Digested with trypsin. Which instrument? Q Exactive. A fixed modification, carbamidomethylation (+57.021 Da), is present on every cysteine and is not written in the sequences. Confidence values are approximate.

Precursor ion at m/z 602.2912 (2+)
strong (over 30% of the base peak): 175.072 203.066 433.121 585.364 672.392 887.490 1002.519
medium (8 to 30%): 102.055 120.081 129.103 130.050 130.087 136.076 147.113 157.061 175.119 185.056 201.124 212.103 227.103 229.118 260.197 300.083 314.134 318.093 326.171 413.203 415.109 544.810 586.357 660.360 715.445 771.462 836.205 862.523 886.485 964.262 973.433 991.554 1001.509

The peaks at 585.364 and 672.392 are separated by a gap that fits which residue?
The residue mass of serine (S) is 87.032, which matches the gap of 87.028.

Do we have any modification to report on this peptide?
No, none.

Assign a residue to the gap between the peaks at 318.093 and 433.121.
The spacing comes out at 115.028. That corresponds to aspartate (D), residue mass 115.027.

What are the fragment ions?
y1+ +K (147.113), y2+ +L (260.197), y5+ +PEV (585.364), y6+ +S (672.392), y7+ +V (771.462), y8+ +D (886.485), y9+ +D (1001.509), b2+ +DS (203.066), b3+ +D (318.093), b4+ +D (433.121), y1-H2O+ (129.103), y1-NH3+ (130.087), b2-H2O+ (185.056), b3-H2O+ (300.083), b4-H2O+ (415.109), a2+ (175.072), int. EV-CO (201.124), int. PE (227.103), int. EV (229.118), int. SPE (314.134), int. PEV (326.171), int. VSPE (413.203), immonium E (102.055)

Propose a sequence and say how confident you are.
DSDDVSPEVLK [99%]